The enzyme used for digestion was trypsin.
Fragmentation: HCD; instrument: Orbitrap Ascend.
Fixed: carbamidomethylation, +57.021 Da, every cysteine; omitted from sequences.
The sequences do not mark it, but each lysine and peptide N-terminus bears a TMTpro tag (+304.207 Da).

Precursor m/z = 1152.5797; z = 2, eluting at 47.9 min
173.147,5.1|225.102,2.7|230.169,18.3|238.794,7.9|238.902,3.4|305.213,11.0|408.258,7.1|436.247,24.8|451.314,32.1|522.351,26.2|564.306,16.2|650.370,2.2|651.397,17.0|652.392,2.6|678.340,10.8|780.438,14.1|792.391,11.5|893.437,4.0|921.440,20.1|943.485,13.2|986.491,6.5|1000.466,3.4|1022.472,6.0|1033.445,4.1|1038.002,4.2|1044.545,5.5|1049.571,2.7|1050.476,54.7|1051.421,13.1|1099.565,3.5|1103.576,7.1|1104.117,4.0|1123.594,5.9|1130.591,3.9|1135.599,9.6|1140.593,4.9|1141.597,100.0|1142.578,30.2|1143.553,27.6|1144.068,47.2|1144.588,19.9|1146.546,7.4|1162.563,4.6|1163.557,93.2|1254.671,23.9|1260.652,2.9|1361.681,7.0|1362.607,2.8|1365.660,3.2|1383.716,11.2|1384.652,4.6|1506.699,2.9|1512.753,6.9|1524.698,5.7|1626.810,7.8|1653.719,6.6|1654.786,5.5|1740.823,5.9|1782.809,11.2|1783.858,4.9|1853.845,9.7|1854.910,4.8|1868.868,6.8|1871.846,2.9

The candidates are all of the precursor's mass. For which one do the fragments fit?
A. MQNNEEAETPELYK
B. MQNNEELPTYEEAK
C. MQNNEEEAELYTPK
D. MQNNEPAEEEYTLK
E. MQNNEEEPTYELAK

Candidate B. b and y ions matched: 11 for A, 19 for B, 11 for C, 9 for D and 13 for E.

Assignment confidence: 99%
Matched peaks: y7 1141.60 | b7 1163.56 | b6 1050.48 | precursor-NH3++ 1144.07 | y1 451.31 | precursor-H2O++ 1143.55 | y2 522.35 | b1 436.25 | y8 1254.67 | b5 921.44 | y3 651.40 | b2 564.31 | y4 780.44 | y5 943.49 | b4 792.39 | y9 1383.72 | b12 1782.81 | cleaved tag 305.21 | b3 678.34 | b13 1853.85 | y11 1626.81 | b7-NH3 1146.55 | a1 408.26 | b9 1361.68 | y10 1512.75 | y13 1868.87 | y12 1740.82 | y7-H2O 1123.59 | b10 1524.70 | y6 1044.55 | b6-NH3 1033.45 | a5 893.44 | b10-H2O 1506.70 | a3 650.37